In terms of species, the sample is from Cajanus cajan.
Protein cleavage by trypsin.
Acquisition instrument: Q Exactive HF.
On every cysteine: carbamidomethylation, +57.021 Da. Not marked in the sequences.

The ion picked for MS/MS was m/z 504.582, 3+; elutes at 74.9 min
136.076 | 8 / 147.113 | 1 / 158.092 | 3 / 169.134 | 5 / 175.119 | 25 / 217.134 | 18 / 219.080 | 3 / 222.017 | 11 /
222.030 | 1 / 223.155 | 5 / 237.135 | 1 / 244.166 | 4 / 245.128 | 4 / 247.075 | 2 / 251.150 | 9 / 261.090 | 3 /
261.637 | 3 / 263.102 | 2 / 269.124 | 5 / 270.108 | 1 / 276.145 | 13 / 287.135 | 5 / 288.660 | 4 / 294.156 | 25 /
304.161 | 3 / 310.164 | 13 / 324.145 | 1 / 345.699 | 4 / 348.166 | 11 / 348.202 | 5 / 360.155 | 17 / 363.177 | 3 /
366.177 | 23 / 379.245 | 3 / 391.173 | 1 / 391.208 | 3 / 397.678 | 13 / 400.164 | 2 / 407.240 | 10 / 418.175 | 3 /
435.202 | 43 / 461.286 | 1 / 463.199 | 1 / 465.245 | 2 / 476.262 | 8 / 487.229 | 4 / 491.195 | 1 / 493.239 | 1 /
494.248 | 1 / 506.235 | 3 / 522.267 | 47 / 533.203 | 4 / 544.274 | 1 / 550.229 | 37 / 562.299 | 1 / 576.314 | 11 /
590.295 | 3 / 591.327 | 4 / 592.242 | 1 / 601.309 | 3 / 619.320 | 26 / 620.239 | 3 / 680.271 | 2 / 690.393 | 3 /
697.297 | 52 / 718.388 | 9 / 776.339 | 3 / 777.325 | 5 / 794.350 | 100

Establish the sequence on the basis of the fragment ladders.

The 3+ precursor ion, m/z 504.582, has neutral mass 1510.724 Da.

y series, reading in from the C-terminus, initial value water plus a proton (19.018):
y1 175.119: +156.101 = R
y2 304.161: +129.042 = E
y3 435.202: +131.041 = M
y4 550.229: +115.027 = D
y5 697.297: +147.068 = F
y6 794.350: +97.053 = P
Delta (MH+ - last y): 717.38 = a stretch of undetermined residues

The b ladder begins at 1.007 (a proton) and is read from the N-terminus:
b 294.156: +293.149 = a gap that could be H + R
b 407.240: +113.084 = L/I
b 522.267: +115.027 = D
b 619.320: +97.053 = P
b 718.388: +99.068 = V

What the steps support is <gap 293.149>LDPVPFDMER; they leave the rest open. Mass does not tell L from I, so L stands for either.

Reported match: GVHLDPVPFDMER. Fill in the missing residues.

The gap of 293.149 is GVH, calculated 293.149.
Whole peptide: calculated 1510.724 Da, measured 1510.724.

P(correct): 0.99
Peak identities:
y1-NH3: 158.092
y1: 175.119
int. PF-CO: 217.134
int. DM-CO: 219.080
int. HL-CO: 223.155
int. VH: 237.135
int. PF: 245.128
int. DM: 247.075
int. HL: 251.150
int. ME: 261.090
b5++: 261.637
int. FD: 263.102
b3-H2O: 276.145
y2-NH3: 287.135
b3: 294.156
y2: 304.161
b6++: 310.164
int. PFD: 360.155
int. HLD: 366.177
a4: 379.245
y6++: 397.678
b4: 407.240
y3-NH3: 418.175
y3: 435.202
int. VHLD: 465.245
y8-NH3++: 487.229
int. PFDM: 491.195
b5: 522.267
y4-NH3: 533.203
y4: 550.229
a6: 591.327
b6-H2O: 601.309
b6: 619.320
int. PFDME: 620.239
y5-NH3: 680.271
a7: 690.393
y5: 697.297
b7: 718.388
y6-H2O: 776.339
y6-NH3: 777.325
y6: 794.350